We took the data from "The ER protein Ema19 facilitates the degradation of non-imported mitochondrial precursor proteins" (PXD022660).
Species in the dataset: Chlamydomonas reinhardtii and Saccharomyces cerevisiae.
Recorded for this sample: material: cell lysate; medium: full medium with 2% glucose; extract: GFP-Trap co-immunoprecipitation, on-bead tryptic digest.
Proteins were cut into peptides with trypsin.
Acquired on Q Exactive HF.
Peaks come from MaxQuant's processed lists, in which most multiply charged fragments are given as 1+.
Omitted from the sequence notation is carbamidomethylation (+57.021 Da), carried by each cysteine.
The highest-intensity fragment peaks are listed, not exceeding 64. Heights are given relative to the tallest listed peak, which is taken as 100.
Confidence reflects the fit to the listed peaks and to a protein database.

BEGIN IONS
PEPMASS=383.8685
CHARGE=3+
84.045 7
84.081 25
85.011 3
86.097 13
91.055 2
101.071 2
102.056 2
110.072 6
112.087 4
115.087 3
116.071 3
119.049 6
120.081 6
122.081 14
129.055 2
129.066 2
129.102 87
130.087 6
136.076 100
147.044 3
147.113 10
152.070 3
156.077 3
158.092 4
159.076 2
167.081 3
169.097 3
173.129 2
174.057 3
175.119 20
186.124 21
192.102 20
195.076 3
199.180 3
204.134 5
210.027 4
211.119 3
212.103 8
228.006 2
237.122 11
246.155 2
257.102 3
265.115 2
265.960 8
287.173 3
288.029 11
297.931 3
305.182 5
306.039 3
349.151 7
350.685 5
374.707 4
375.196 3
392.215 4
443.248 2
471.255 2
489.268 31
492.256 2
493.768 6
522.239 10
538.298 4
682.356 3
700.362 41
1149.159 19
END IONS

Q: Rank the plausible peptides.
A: YTGKPNPSTGK
Match confidence: 99%
Competing matches: none

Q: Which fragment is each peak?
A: {"147.113": "y1", "204.134": "y2", "305.182": "y3", "392.215": "y4", "489.268": "y5", "700.362": "y7", "350.685": "y7(2+)", "443.248": "y9(2+)", "493.768": "y10(2+)", "265.115": "b2", "129.102": "y1-H2O", "130.087": "y1-NH3", "186.124": "y2-H2O", "287.173": "y3-H2O", "471.255": "y5-H2O", "682.356": "y7-H2O", "237.122": "a2", "84.081": "K-NH3 immonium", "136.076": "Y immonium"}

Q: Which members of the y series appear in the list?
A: y1, y2, y3, y4, y5, y7, y9 and y10.